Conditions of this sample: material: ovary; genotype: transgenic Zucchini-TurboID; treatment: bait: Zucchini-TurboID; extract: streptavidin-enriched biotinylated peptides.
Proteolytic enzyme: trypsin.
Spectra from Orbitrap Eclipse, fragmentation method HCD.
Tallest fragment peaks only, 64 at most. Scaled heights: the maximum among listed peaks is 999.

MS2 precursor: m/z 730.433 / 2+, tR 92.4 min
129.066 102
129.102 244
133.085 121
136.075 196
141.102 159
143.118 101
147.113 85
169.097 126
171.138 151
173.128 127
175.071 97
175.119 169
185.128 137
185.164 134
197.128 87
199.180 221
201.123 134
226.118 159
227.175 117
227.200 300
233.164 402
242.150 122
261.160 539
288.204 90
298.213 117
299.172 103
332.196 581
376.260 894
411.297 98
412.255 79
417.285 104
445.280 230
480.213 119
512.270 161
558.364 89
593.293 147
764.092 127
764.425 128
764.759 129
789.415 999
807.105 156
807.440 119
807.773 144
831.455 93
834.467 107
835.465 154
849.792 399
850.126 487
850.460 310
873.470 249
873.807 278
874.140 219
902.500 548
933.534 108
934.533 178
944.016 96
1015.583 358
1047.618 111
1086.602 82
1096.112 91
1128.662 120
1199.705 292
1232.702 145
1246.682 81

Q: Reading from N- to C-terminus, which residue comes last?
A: K, lysine.

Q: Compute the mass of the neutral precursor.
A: 1458.851 Da; that is (m/z − 1.00728) times 2.

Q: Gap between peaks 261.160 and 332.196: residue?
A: The spacing of 71.036 matches alanine (A), whose residue mass is 71.037.

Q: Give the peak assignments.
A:
mz,ion
147.113,y1
480.213,y4
593.293,y5
789.415,y7
902.500,y8
1015.583,y9
1128.662,y10
1199.705,y11
261.160,b2
332.196,b3
445.280,b4
558.364,b5
129.102,y1-H2O
233.164,a2
417.285,a4
298.213,internal ALL
411.297,internal ALLL
512.270,internal PVLSD

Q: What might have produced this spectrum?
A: LFALLLPVLSDMK
ID confidence: very high
Also possible: nothing close

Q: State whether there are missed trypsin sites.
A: Zero.

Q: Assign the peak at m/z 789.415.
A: That's y7 at m/z 789.415, in other words the last 7 residues (PVLSDMK), charge 1+.

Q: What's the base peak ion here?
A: What appears at m/z 789.415 is y7, namely the last 7 residues (PVLSDMK), charge 1+.

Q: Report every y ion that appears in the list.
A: y1, y4, y5, y7, y8, y9, y10 and y11.